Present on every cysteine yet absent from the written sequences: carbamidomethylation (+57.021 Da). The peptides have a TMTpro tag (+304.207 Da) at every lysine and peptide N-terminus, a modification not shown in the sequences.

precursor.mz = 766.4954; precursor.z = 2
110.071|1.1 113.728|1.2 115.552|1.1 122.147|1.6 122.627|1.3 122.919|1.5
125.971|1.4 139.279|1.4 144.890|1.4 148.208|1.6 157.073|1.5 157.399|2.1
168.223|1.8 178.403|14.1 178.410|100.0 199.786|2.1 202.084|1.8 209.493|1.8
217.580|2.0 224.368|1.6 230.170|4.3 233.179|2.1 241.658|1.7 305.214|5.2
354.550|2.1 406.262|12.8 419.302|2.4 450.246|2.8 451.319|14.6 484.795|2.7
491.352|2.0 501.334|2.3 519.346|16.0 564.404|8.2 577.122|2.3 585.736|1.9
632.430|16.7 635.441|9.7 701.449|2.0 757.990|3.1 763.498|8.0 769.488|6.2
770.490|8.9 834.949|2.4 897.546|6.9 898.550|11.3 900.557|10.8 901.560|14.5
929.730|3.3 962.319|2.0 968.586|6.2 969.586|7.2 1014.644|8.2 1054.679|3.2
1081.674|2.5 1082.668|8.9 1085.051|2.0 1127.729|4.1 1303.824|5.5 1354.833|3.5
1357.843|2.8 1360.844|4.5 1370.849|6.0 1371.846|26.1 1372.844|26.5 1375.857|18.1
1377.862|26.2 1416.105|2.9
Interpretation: TIIHQAIK
Confidence: 99%
Mods: only the fixed ones; Monoisotopic mass: 1530.9743 Da; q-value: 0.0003; Protein's organism: Homo sapiens
Annotation:
110.071	immonium H
305.214	intact tag
406.262	b1
450.246	internal IHQA
451.319	y1
484.795	b6^2+
491.352	a2
501.334	b2-H2O
519.346	b2
564.404	y2
632.430	b3
635.441	y3
763.498	y4
769.488	b4
897.546	b5
900.557	y5
968.586	b6
969.586	b6 13C
1081.674	b7

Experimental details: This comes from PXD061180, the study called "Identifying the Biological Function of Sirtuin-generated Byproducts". Organism: Homo sapiens. Recorded for this sample: strain: HCT116; material: cell lysate; extract: soluble fraction after 48-58 °C heat gradient; multiplexed treatments: water control, O-acetyl-ADP-ribose, ADP-ribose, nicotinamide, NAD, AMP (1 mM each). Proteolysis: trypsin. Instrument: Orbitrap Fusion Lumos, HCD.